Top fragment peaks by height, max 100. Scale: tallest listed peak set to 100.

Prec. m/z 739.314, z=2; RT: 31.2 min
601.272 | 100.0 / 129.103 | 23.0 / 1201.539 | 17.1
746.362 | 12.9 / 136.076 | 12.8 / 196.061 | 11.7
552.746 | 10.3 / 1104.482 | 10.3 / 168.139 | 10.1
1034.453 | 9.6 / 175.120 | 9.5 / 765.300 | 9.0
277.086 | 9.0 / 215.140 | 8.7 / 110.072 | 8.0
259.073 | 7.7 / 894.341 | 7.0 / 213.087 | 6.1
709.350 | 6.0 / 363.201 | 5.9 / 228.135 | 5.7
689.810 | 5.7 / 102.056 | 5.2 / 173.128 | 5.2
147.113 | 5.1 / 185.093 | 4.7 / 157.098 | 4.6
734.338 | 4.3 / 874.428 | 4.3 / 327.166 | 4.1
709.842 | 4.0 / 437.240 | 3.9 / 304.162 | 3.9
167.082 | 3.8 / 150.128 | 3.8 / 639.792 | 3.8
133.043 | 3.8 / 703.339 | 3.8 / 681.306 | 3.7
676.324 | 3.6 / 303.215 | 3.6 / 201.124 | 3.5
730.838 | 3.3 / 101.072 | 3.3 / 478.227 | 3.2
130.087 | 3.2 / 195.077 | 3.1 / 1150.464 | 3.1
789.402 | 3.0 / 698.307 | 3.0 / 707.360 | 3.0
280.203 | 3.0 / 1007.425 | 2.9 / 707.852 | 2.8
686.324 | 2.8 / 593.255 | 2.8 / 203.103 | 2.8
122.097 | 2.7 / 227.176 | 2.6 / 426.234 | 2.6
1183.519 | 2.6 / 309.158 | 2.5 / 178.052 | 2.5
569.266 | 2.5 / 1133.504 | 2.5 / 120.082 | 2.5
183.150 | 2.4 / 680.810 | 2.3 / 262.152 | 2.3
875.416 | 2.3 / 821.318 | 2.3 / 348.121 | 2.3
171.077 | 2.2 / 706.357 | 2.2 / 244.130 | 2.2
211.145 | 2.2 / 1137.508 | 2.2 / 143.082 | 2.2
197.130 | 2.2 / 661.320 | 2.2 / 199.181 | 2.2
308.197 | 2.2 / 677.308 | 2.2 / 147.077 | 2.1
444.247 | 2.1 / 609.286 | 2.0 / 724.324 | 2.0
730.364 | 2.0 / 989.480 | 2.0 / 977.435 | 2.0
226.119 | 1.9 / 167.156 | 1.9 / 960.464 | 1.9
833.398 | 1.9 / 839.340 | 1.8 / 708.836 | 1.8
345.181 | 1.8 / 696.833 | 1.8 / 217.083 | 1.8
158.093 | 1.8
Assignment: EM(+15.99)PPLEGDDDTSR
Estimated confidence: 99%
Modified residues: oxidation on M2
Elemental formula: C58H92N16O27S
Measured neutral mass: 1476.613 Da
Peptide ends: one end was not made by the enzyme
Peak annotations: 102.056: a(1) | 158.093: y(1)-NH3 | 175.120: y(1) | 213.087: b(2)-CH4SO | 259.073: b(2)-H2O | 262.152: y(2) | 277.086: b(2) | 308.197: int PPL | 363.201: y(3) | 437.240: int PPLE | 478.227: y(4) | 552.746: y(10)²⁺ | 593.255: y(5) | 601.272: y(11)²⁺ | 609.286: int PPLEGD | 765.300: y(7) | 894.341: y(8) | 1007.425: y(9) | 1104.482: y(10) | 1183.519: y(11)-H2O | 1201.539: y(11)

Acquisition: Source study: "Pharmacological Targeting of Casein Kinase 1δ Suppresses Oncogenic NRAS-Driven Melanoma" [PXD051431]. Species: Homo sapiens. Experimental condition: strain: SK-MEL-103; material: cells; treatment: bait: FLAG-S-NRAS Q61R; extract: tandem affinity purification (anti-FLAG then S-protein). The enzyme used for digestion was trypsin. MS/MS on Q Exactive, fragmentation by HCD.